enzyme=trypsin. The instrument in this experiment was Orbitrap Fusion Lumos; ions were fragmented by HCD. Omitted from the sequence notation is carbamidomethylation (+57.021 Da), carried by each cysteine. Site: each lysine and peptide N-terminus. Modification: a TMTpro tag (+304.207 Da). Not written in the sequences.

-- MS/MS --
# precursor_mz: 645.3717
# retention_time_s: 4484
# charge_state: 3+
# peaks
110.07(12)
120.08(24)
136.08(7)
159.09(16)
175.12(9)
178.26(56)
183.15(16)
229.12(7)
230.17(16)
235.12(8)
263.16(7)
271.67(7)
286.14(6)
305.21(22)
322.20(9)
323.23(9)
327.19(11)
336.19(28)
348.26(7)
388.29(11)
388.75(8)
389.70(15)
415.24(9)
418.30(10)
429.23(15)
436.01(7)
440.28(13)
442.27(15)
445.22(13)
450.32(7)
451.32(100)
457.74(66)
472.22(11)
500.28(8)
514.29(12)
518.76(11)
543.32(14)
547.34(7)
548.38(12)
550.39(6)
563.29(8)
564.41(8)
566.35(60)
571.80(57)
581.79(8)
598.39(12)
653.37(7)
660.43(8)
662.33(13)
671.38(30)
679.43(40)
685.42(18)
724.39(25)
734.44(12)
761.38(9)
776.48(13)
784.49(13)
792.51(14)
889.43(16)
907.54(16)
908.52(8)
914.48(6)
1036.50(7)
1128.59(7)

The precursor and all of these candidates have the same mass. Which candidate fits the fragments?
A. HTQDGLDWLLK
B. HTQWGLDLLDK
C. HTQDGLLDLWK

Option: B; peptide: HTQWGLDLLDK. The b and y ions that match come to 6 for A, 14 for B and 5 for C.

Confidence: confident, 99%
Peak assignments: 451.32 y1; 566.35 y2; 679.43 y3; 792.51 y4; 907.54 y5; 442.27 b1; 543.32 b2; 671.38 b3; 336.19 b3^2; 429.23 b4^2; 914.48 b5; 457.74 b5^2; 514.29 b6^2; 571.80 b7^2; 263.16 b2-18^2; 653.37 b3-18; 327.19 b3-18^2; 563.29 b7-17^2; 229.12 int LD; 286.14 int GLD; 472.22 int WGLD; 110.07 immonium H; 159.09 immonium W; 305.21 cleaved tag